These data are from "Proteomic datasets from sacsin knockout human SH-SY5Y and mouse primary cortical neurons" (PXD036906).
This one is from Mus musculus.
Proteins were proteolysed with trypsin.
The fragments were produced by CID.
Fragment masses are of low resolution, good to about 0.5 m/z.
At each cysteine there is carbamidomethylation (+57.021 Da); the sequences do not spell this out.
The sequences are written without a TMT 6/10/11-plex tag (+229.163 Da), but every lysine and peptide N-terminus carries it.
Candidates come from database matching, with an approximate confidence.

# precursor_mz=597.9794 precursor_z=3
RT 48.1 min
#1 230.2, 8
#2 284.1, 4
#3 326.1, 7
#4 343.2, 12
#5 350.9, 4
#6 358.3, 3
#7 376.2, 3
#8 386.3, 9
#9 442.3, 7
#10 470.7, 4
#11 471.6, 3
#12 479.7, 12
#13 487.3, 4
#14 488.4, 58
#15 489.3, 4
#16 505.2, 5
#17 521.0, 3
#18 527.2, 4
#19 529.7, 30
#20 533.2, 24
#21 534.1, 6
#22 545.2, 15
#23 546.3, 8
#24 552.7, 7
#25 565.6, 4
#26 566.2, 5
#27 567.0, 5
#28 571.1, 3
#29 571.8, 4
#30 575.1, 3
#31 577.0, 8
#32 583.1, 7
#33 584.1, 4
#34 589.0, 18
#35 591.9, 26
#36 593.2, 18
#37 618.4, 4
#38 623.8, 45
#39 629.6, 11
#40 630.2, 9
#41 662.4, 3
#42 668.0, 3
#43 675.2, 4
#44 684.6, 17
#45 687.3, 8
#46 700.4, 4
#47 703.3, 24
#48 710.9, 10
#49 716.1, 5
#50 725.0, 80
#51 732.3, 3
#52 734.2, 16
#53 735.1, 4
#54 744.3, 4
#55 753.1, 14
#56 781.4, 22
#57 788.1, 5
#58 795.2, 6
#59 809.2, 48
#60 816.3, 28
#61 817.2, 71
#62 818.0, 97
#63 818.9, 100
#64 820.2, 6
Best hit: RGFQVCANPSDRR [0.95]
Mods: only the fixed ones | Chemical formula: C71[13C]4H123N26[15N]O22S | Error: +0.1 ppm | Backbone bonds with an ion: 6 of 12 | Protein: C-C motif chemokine 9 (Ccl9, P51670) | Observed mass: 1790.916 Da | Order taken from the database: G2-V5, C6-A7, S10-R12
Matched peaks: {"y4": 533.2, "y5": 630.2, "y6": 744.3, "y8²⁺": 488.4, "b1": 386.3, "b5": 817.2, "b12²⁺": 809.2, "prec-H2O³⁺": 591.9, "y4 iso1": 534.1}